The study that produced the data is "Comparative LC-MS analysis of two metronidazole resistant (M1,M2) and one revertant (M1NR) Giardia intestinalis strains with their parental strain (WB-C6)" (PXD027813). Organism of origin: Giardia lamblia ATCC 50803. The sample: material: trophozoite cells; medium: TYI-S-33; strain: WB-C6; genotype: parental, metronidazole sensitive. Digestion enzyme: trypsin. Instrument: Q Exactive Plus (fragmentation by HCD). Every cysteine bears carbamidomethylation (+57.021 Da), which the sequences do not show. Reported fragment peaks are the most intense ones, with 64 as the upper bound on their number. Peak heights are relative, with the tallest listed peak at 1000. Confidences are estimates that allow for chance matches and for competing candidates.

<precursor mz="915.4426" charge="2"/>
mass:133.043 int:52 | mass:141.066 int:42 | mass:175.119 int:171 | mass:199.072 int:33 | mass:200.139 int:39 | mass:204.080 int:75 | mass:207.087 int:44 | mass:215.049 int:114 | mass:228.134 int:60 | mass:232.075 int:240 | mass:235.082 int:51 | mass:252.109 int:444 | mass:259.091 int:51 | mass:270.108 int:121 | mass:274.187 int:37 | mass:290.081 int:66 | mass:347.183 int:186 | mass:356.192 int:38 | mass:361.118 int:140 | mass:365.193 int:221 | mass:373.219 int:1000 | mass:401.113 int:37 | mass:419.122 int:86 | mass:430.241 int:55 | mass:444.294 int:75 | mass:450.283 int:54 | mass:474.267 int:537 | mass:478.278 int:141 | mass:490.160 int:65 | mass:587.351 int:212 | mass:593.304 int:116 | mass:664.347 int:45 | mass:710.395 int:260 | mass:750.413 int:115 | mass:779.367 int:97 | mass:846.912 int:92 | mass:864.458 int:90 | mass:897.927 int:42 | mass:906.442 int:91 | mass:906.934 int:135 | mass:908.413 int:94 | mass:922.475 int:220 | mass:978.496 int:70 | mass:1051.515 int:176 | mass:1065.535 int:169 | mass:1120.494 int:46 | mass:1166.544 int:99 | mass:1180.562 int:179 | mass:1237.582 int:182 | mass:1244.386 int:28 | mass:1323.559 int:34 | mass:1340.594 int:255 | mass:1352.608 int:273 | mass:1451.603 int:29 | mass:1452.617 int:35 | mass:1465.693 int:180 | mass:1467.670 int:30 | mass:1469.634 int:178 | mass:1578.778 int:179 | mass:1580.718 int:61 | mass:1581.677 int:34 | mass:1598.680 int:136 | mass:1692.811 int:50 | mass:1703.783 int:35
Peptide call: HNLIDADEPDHEAVVR
Est. probability: 80%
Alternative assignments: HNLLDADEPDHEAVVR, probability 20%
The sequence fits with Ile and with Leu.
Identified fragments for the leading candidate:
175.119,y1
200.139,internal NL-CO
228.134,internal NL
235.082,b2-NH3
252.109,b2
274.187,y2
347.183,b3-H2O
365.193,b3
444.294,y4
450.283,a4
478.278,b4
593.304,b5
664.347,b6
710.395,y6
779.367,b7
846.912,y15^2+
906.442,precursor-H2O^2+
906.934,precursor-NH3^2+
908.413,b8
922.475,y8
1051.515,y9
1120.494,b10
1166.544,y10
1237.582,y11
1352.608,y12
1465.693,y13
1578.778,y14
1692.811,y15